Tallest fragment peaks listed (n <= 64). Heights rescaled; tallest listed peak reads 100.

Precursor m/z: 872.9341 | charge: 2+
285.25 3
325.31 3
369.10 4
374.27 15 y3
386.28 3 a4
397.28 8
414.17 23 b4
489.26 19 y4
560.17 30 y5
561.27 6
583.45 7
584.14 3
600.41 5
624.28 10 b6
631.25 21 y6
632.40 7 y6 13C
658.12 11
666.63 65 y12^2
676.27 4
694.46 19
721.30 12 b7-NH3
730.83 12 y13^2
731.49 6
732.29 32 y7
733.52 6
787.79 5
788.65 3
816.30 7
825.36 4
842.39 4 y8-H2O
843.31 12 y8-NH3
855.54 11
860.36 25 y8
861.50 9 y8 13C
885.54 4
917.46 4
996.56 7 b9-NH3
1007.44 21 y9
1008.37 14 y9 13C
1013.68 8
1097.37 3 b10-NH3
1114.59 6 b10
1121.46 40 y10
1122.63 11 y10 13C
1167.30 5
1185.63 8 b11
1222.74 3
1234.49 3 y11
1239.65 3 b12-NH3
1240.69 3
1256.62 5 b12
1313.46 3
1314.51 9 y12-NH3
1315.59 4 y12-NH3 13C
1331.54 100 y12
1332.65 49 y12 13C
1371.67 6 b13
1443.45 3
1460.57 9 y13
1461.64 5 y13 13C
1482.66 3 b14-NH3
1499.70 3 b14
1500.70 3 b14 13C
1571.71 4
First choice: (cam)-GGLEPINFQTAADQAR (prob. 0.75)

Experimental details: Sample species: Mus musculus. Proteins were digested with trypsin. These spectra were measured on Q Exactive. Low-resolution MS/MS; allow 0.5 m/z on fragment masses.